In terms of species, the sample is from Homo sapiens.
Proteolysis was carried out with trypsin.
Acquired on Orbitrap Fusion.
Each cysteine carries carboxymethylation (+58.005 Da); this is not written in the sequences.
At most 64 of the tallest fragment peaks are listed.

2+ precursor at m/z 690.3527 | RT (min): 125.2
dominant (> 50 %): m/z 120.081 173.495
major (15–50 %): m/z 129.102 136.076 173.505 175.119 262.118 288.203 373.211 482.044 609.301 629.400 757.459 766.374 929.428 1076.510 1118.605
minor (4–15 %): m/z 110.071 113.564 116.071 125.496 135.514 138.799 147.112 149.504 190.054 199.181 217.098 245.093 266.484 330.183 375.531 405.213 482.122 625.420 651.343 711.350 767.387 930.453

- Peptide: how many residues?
  11 amino acid residues.

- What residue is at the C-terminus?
  Residue: arginine (R).

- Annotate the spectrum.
  Imm-F 120.081
y(2)+ 288.203
y(1)+ 175.119
b(2)+ 262.118
y(6)+ 757.459
y(5)+ 629.400
b(2)-NH3+ 245.093

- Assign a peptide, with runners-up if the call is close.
  FNCSLQILDLR, confident

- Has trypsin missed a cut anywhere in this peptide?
  None were missed.

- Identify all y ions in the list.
  y1, y2, y5 and y6.

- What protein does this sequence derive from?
  Protein phosphatase 1 regulatory subunit 37 (PPP1R37, O75864), residues 274 to 284.